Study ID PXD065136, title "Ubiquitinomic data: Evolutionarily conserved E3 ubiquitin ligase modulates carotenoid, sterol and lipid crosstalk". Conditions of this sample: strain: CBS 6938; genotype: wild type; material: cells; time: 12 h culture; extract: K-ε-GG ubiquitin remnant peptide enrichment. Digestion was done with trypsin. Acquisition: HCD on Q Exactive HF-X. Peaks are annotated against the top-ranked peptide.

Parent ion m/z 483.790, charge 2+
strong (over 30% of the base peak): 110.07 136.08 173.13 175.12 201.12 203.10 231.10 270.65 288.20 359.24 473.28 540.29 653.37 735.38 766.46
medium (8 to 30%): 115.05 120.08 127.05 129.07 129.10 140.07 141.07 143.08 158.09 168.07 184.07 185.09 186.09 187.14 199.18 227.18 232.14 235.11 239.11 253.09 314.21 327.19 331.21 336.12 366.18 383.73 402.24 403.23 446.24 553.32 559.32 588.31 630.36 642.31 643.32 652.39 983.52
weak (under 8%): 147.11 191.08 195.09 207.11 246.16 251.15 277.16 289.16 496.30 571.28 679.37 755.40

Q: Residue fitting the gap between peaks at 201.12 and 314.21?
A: The gap comes to 113.09. The residue that fits is leucine or isoleucine (L/I), residue mass 113.08.

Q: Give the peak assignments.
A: {"175.12": "y1", "288.20": "y2", "403.23": "y3", "540.29": "y4", "270.65": "y4++", "653.37": "y5", "327.19": "y5++", "766.46": "y6", "383.73": "y6++", "201.12": "b2", "314.21": "b3", "679.37": "b6", "158.09": "y1-NH3", "173.13": "a2", "199.18": "int II-CO", "227.18": "int II", "251.15": "int LH", "253.09": "int HD", "366.18": "int LHD", "110.07": "H immonium"}

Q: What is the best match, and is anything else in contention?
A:
- SIILHDIR | 0.99
Further peaks fit a co-eluting peptide: GDYAIDVGR, charge 2, m/z 483.24; its peaks: y2 232.14, y3 331.21, b3 336.12, y4 446.24, y5 559.32, y6 630.36